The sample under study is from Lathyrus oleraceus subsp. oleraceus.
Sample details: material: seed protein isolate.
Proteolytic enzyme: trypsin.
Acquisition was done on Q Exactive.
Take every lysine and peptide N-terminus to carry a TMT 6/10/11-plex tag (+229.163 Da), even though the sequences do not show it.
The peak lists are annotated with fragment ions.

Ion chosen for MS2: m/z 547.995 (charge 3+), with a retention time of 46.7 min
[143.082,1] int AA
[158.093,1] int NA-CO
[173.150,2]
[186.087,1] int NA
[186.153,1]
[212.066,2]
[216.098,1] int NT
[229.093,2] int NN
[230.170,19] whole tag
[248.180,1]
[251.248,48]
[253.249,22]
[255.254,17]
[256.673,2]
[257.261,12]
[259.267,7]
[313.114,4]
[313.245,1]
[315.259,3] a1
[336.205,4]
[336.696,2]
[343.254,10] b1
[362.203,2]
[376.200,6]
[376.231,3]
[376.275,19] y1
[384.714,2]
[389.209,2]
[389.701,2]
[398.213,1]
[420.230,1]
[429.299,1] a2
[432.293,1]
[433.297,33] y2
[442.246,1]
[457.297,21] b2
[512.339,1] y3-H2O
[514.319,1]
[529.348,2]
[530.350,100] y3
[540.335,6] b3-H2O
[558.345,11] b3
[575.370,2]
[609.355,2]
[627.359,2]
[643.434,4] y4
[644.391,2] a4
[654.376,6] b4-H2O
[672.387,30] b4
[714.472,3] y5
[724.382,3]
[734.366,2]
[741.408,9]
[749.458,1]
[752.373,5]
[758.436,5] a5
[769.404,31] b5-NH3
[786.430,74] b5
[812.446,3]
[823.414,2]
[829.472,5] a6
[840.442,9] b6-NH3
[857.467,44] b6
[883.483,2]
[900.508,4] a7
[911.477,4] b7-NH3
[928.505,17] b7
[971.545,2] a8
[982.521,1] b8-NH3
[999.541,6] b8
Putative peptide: LNTNNAAALPGK
ID confidence: near certain, 99%
Mods: only the fixed ones; Monoisotopic mass: 1640.9615 Da